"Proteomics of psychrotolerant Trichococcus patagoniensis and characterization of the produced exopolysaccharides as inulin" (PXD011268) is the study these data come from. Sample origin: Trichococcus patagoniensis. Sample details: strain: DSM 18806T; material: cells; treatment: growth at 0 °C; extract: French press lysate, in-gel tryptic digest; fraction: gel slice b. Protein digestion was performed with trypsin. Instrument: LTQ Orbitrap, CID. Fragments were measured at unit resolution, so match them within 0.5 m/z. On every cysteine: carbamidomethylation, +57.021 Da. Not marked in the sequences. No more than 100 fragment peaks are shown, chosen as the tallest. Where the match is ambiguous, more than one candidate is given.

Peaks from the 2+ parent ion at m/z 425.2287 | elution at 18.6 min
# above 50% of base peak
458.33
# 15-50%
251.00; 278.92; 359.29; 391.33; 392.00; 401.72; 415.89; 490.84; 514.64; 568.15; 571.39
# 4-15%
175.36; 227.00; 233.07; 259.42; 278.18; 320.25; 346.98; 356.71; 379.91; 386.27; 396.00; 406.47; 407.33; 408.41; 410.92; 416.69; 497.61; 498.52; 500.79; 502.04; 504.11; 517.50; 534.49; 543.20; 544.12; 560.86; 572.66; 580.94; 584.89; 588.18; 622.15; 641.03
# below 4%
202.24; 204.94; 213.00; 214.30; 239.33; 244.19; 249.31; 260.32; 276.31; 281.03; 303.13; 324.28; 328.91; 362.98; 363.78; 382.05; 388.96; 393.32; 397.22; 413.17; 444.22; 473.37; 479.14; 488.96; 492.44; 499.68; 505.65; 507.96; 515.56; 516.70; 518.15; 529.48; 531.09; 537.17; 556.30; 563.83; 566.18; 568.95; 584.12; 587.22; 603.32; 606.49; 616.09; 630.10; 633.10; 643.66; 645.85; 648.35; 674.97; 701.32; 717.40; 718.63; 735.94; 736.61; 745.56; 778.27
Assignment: DYIVPSR [probable]; or DYLVPSR [unlikely]
Mass alone cannot separate the I and L versions.
Theoretical neutral mass: 848.4392 Da
Precursor mass error: +4.3 ppm
Intensity explained: 38%
Bonds covered: 4 of 6
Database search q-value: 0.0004
Protein: Aspartate--tRNA ligase (aspS, A0A2T5IKC0)
Measured neutral mass: 848.443 Da
Order not shown by the fragments: D1-Y2, S6-R7
Identified fragments under the best match: 251.00 -> a2; 278.92 -> b2; 359.29 -> y3; 392.00 -> b3; 415.89 -> precursor-H2O(2+); 458.33 -> y4; 571.39 -> y5; 588.18 -> b5